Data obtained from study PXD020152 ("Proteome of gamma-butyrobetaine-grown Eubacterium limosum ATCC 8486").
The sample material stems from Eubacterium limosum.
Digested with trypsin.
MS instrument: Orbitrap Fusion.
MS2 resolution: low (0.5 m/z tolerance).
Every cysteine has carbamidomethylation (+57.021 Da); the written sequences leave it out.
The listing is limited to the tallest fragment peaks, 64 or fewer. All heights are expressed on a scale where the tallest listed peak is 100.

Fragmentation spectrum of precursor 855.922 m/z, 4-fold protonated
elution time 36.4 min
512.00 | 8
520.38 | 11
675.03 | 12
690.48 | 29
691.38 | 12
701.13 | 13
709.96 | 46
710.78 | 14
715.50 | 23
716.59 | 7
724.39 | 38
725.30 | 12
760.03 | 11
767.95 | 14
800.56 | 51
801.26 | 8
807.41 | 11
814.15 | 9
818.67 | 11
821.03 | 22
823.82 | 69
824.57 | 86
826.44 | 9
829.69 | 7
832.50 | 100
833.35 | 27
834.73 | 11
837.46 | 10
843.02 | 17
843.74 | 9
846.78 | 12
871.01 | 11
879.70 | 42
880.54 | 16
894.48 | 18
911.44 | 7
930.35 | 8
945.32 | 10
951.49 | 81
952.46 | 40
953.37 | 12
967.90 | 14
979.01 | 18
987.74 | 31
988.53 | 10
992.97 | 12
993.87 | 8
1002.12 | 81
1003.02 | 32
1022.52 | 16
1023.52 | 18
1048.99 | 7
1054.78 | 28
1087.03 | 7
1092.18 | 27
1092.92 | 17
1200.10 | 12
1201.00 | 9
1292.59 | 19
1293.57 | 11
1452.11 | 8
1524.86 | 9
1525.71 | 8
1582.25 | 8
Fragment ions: 832.50 -> b15^2, 951.49 -> y9, 1002.12 -> b18^2, 709.96 -> y14^2, 879.70 -> y17^2, 952.46 -> y9 M+1, 724.39 -> b13^2, 987.74 -> y19^2, 690.48 -> y6, 1292.59 -> b25^2, 894.48 -> y8, 1022.52 -> y10, 767.95 -> b14^2, 691.38 -> y6 M+1, 675.03 -> b12^2, 992.97 -> b18-H2O^2, 1200.10 -> b22^2, 520.38 -> y4, 837.46 -> y7, 945.32 -> b17^2, 1524.86 -> b29^2, 512.00 -> y10^2, 1452.11 -> y28-H2O^2
Top hit: VEDRGEGYEPESVSEPELPGNQAGGFGLFIIK
Assignment confidence: 90%
Could also be: nothing close
Modified residues: none
Molecular formula: C152H230N38O52
Explained intensity: 48%
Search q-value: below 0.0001
Organism: Eubacterium limosum
Stretches of unproven order: V1-S12, P16-E17, P19-Q22, G27-L28, I30-K32